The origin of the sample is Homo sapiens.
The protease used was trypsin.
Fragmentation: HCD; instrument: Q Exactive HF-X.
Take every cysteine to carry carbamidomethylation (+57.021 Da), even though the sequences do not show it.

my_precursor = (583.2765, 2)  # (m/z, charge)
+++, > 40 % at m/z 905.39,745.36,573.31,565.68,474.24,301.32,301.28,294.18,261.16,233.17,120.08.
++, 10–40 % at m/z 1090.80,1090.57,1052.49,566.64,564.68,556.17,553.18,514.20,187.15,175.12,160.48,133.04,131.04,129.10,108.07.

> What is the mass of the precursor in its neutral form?
With 1.00728 as the proton mass, (m/z − 1.00728) × 2 = 1164.538 Da.

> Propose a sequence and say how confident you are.
1. IFCGDVGQNR	high

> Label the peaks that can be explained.
  175.12 y1
  474.24 y4
  573.31 y5
  745.36 y7
  905.39 y8
  261.16 b2
  233.17 a2
  120.08 Imm-F
  133.04 Imm-C(cam)

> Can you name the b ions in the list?
b2.

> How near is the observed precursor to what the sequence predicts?
Theory gives m/z 583.2746; the error is then +3.3 ppm.